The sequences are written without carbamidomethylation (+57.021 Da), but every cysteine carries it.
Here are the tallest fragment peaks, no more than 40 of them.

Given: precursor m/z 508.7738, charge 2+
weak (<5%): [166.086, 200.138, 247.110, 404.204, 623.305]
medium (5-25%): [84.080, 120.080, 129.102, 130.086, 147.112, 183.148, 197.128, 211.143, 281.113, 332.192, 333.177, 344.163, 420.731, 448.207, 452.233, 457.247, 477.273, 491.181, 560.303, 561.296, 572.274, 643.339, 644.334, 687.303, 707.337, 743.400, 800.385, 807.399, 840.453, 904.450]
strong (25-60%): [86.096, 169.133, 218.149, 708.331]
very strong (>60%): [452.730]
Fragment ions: immonium K-NH3 = 84.08; immonium L/I = 86.10; y1-H2O+ = 129.10; y1-NH3+ = 130.09; y1+ = 147.11; a2+ = 183.15; y2-H2O+ = 200.14; b2+ = 211.14; y2+ = 218.15; y3+ = 332.19; internal-PVM[Oxidation] = 344.16; y8++ = 452.23; b4+ = 457.25; y5+ = 560.30; internal-PVM[Oxidation]LD = 572.27; y6-CH4SO+ = 643.34; y6+ = 707.34
Best candidate: IPVM[Oxidation]LDNAK
Certainty: 99%
Mods: oxidation on M4; Monoisotopic mass: 1015.5372 Da; Precursor mass error: -4.1 ppm; Bond coverage: 7 of 8; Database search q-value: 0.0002; Measured neutral mass: 1015.533 Da; Order not fixed by the main ion series: L5-D6

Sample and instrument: The sample derives from Methanococcus maripaludis. Strep-tagged bait proteins purified on Strep-Tactin resin; bait-containing fractions combined and processed (some as gel bands); LC-MS/MS on Orbitrap Fusion Lumos. Recorded for this sample: material: Strep-Tactin affinity-purified protein complexes. The proteins were cleaved with trypsin. Analysis was carried out on Orbitrap Fusion Lumos.